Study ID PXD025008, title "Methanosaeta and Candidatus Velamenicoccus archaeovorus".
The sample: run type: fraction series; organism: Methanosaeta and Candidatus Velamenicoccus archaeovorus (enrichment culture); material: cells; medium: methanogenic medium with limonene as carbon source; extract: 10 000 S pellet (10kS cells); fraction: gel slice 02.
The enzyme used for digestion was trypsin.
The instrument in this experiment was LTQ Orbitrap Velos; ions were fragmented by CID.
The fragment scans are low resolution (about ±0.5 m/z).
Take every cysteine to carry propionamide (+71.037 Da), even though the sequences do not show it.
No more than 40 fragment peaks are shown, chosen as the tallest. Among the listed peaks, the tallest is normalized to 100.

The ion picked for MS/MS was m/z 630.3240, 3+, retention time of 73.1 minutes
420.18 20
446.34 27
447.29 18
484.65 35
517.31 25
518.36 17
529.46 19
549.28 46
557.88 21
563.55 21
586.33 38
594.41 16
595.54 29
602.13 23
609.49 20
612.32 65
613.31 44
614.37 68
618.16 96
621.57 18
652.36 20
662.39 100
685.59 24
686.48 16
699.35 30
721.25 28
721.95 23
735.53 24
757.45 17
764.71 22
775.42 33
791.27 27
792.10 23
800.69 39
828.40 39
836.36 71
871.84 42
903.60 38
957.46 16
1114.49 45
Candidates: {"LEDEVLESAQILEMAAK": "almost certain, 99%"}
Modifications: none
Chemical formula: C81H137N19O30S
Theoretical neutral mass: 1887.9499 Da
Bond coverage: 11 of 16
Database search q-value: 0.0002
Assigned peaks:
420.18: y4
549.28: y5
662.39: y6
775.42: y7
903.60: y8
652.36: y12^2+
586.33: b5
699.35: b6
828.40: b7
1114.49: b10
557.88: b10^2+
614.37: b11^2+
735.53: b13^2+
800.69: b14^2+
836.36: b15^2+
871.84: b16^2+
757.45: y7-H2O or y14-H2O^2+